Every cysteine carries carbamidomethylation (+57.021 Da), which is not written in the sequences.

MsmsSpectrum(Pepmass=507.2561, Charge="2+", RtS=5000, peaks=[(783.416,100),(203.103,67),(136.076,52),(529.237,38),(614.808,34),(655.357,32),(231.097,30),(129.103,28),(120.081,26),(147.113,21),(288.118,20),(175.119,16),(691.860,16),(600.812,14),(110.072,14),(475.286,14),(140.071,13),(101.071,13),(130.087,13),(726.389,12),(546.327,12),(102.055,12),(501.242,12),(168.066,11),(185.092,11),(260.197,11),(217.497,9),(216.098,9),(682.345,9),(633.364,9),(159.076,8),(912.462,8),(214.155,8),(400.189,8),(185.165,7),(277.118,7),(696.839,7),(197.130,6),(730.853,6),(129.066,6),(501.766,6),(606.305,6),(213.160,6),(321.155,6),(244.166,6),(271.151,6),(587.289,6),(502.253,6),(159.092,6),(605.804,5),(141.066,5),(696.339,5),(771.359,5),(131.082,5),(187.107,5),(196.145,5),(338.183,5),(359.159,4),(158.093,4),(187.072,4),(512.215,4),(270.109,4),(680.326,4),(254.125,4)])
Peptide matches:
1. TEGAFGLYR: 99%
Chemical formula: C46H68N12O14
Precursor error: -0.1 ppm
Intensity explained: 50%
Bond coverage: 6 of 8
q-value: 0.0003
Protein: Mitochondrial adenyl nucleotide antiporter SLC25A25 (SLC25A25, Q6KCM7)
Protein positions: 429-437
Organism: Homo sapiens
Assigned peaks:
* 783.416 = y7
* 203.103 = a2
* 136.076 = immonium Y
* 655.357 = y5
* 231.097 = b2
* 120.081 = immonium F
* 288.118 = b3
* 175.119 = y1
* 101.071 = internal-GA-CO
* 726.389 = y6
* 102.055 = immonium E
* 159.076 = internal-EG-CO
* 912.462 = y8
* 129.066 = internal-GA
* 321.155 = y2-NH3
* 338.183 = y2
* 359.159 = b4
* 158.093 = y1-NH3
* 187.072 = internal-EG
* 270.109 = b3-H2O

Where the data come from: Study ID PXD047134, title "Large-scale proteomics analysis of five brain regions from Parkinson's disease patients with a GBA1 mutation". Sample source (organism): Homo sapiens. Sample conditions: material: brain tissue; clinical group: idiopathic Parkinson's disease. Digestion enzyme: trypsin. Acquired on Q Exactive HF with HCD.